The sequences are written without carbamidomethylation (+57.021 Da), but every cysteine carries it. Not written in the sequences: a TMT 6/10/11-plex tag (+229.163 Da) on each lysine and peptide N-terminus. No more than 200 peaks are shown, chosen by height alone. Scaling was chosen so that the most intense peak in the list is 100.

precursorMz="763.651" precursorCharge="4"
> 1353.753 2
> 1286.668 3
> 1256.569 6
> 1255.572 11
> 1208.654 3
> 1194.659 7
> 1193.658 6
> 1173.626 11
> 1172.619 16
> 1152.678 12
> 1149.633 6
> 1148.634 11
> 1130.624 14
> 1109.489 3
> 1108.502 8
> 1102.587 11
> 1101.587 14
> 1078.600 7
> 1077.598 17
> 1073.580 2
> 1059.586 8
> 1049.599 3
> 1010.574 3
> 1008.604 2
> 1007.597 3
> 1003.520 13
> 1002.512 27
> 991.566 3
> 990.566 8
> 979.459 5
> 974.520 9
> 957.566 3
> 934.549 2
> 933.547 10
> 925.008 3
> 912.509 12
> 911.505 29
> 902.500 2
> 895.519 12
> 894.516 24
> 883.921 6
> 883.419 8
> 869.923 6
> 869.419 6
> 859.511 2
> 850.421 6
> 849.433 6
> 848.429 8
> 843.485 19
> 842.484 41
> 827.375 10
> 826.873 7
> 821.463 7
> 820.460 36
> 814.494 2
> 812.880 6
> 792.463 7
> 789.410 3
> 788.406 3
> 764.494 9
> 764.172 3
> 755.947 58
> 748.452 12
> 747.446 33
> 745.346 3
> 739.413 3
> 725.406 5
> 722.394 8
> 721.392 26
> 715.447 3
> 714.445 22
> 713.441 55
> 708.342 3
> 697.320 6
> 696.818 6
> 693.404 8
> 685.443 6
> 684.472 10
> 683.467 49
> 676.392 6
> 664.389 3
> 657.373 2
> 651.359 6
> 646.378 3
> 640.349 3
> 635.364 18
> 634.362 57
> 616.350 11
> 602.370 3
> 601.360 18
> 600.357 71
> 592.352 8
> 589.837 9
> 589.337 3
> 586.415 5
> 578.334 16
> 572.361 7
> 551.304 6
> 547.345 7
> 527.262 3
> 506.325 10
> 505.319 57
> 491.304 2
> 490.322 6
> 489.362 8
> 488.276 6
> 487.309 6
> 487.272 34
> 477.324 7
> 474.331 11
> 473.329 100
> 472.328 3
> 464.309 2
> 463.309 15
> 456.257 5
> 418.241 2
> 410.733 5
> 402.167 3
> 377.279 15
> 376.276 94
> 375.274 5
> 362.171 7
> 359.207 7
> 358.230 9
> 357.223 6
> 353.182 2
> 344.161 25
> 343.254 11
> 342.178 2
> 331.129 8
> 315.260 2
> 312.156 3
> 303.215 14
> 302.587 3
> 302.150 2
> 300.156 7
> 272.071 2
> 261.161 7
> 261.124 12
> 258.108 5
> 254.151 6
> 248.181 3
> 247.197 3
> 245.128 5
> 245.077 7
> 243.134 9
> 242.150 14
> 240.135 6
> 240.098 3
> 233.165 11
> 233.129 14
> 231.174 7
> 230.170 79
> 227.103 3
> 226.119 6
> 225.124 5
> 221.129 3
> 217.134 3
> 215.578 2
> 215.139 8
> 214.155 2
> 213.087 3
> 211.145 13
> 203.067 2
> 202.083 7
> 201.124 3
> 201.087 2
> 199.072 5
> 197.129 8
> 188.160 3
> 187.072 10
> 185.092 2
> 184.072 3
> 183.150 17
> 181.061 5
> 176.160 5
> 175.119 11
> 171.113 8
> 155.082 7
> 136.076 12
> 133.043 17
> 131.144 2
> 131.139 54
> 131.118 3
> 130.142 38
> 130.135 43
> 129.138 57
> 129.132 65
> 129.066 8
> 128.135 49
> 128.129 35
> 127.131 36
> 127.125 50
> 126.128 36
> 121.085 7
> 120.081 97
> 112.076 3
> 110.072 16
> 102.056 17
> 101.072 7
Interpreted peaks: 376.276 = y1 +K; 505.319 = y2 +E; 634.362 = y3 +E; 747.446 = y4 +L; 894.516 = y5 +F; 1007.597 = y6 +L; 1193.658 = y8 +GE; 358.230 = b1 +Q; 487.272 = b2 +E; 600.357 = b3 +L; 713.441 = b4 +I; 842.484 = b5 +E; 1002.512 = b6 +C; 1101.587 = b7 +V; 1172.619 = b8 +A; 1286.668 = b9 +N; 487.309 = y2-H2O; 616.350 = y3-H2O; 990.566 = y6-NH3; 572.361 = a3; 685.443 = a4; 814.494 = a5; 974.520 = a6; 300.156 = int LGE; 101.072 = imm. Q; 102.056 = imm. E; 120.081 = imm. F; 133.043 = imm. C(cam); 230.170 = intact tag; 126.128 = reporter; 127.125 = reporter; 127.131 = reporter; 128.129 = reporter; 128.135 = reporter; 129.132 = reporter; 129.138 = reporter; 130.135 = reporter; 130.142 = reporter; 131.139 = reporter; 131.144 = reporter; 121.085 = imm. F isotope; 231.174 = intact tag isotope; 377.279 = y1 isotope; 488.276 = b2 isotope; 506.325 = y2 isotope; 601.360 = b3 isotope; 635.364 = y3 isotope; 714.445 = b4 isotope; 715.447 = b4 2nd isotope; 748.452 = y4 isotope; 843.485 = b5 isotope; 895.519 = y5 isotope; 991.566 = y6-NH3 isotope; 1003.520 = b6 isotope; 1008.604 = y6 isotope; 1102.587 = b7 isotope; 1173.626 = b8 isotope; 1194.659 = y8 isotope
Candidate sequences: {"QELIECVANSDEQLGELFLEEK": 0.99}
Chemical formula: C127[13C]8H217N29[15N]2O46S
Calculated mass: 3050.5524 Da
Explained intensity: 56%
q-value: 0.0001
Source protein: Elongation factor G, mitochondrial (Gfm1, Q8K0D5)
Measured neutral mass: 3050.575 Da
Probable second peptide in the scan: AYEDAAEEFHPYIPFFATFDSK [z=4] - 463.309 = y2; 578.334 = y3; 708.342 = b4; 725.406 = y4; 850.421 = b6; 979.459 = b7; 1108.502 = b8; 1255.572 = b9

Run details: The sample was obtained from Mus musculus. Experimental condition: material: skeletal muscle. The proteins underwent trypsin digestion. The data come from Q Exactive HF.